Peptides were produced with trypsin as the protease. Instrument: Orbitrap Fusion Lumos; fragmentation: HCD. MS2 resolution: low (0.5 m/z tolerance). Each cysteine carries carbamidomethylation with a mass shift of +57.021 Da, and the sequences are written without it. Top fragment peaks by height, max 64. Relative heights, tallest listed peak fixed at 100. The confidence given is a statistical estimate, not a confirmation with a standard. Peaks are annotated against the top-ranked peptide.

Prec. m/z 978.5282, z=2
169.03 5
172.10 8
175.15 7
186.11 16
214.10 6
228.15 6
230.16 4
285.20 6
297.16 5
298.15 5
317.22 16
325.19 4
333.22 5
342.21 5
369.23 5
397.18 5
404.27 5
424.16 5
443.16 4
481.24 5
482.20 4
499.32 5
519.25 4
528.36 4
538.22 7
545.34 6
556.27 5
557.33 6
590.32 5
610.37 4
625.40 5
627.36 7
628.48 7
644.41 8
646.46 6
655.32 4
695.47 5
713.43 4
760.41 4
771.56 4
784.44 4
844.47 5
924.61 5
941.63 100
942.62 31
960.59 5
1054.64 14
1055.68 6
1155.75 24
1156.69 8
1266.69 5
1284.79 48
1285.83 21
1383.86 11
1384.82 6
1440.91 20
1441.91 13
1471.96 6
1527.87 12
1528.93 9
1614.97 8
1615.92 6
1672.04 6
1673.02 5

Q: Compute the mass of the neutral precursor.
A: (m/z − 1.00728) × 2 = 1955.042 Da.

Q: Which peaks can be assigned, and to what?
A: 172.10 [b(2)], 175.15 [y(1)], 228.15 [y(2)-H2O], 285.20 [b(3)], 317.22 [y(3)], 325.19 [b(4)-NH3], 342.21 [b(4)], 499.32 [b(6)-NH3], 528.36 [y(5)-NH3], 556.27 [b(7)-NH3], 627.36 [y(6)-NH3], 644.41 [y(6)], 655.32 [b(8)-NH3], 784.44 [b(9)-NH3], 844.47 [y(8)], 924.61 [y(9)-NH3], 941.63 [y(9)], 942.62 [y(9) M+1], 1054.64 [y(10)], 1055.68 [y(10) M+1], 1155.75 [y(11)], 1156.69 [y(11) M+1], 1266.69 [y(12)-H2O], 1284.79 [y(12)], 1285.83 [y(12) M+1], 1383.86 [y(13)], 1384.82 [y(13) M+1], 1440.91 [y(14)], 1441.91 [y(14) M+1], 1527.87 [y(15)], 1528.93 [y(15) M+1], 1614.97 [y(16)], 1615.92 [y(16) M+1], 1672.04 [y(17)], 1673.02 [y(17) M+1]

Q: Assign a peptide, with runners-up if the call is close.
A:
1. GNLGSSGVETIPSIVLDAAR [0.99]

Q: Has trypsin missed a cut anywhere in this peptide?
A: Missed sites: 0.

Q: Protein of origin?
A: Uncharacterized protein (Tb03.1J15.780, Q57XV1), residues 210 to 229.

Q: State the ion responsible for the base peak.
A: It is y(9) at m/z 941.63: the last 9 residues (PSIVLDAAR), charge 1+.